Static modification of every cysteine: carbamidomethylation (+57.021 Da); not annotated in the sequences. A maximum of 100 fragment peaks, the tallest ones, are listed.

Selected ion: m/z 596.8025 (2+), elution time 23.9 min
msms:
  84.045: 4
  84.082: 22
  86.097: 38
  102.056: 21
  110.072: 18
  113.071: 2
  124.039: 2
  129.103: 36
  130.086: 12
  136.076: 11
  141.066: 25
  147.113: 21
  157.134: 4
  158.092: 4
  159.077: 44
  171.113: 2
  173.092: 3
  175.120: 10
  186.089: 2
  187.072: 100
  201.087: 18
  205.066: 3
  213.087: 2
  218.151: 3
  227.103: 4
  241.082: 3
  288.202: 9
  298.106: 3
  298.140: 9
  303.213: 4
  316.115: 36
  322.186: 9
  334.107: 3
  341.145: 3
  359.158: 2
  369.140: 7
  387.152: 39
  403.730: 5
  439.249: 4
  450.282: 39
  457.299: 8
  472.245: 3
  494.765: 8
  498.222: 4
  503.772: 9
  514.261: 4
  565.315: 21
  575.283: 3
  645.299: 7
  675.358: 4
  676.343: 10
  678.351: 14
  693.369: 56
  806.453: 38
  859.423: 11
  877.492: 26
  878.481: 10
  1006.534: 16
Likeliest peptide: GEEAIQDFRK
P(correct): 99%
Other contenders: none close
Formula: C51H81N15O18
Calculated mass: 1191.5884 Da
Precursor error: +1.7 ppm
Intensity explained: 77%
Cleavages seen: 8 of 9
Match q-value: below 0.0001
Protein match: 30S ribosomal protein S1 (Pden_3786, A1B8K8)
Protein positions: 419-428
Species: Paracoccus denitrificans
Residues whose order the peaks leave open: G1-E2
Interpreted peaks:
ion	m/z
y1	147.11
y2	303.21
y3	450.28
y4	565.32
y5	693.37
y6	806.45
y6++	403.73
y7	877.49
y7++	439.25
y8	1006.53
y8++	503.77
b2	187.07
b3	316.12
b4	387.15
y1-H2O	129.10
y1-NH3	130.09
y5-H2O	675.36
y5-NH3	676.34
y8-H2O++	494.77
b3-H2O	298.11
b4-H2O	369.14
a2	159.08
a4	359.16
internal-EA-CO	173.09
internal-EA	201.09
immonium E-H2O	84.05
immonium K-NH3	84.08
immonium L/I	86.10
immonium E	102.06

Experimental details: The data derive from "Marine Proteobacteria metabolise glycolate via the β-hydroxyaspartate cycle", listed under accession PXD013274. Sample species: Paracoccus denitrificans PD1222. Recorded for this sample: strain: PD1222; material: cells; time: mid-exponential phase; extract: SDS lysate, tryptic peptides (SP3). The proteins had been digested by trypsin. Acquired on Q Exactive.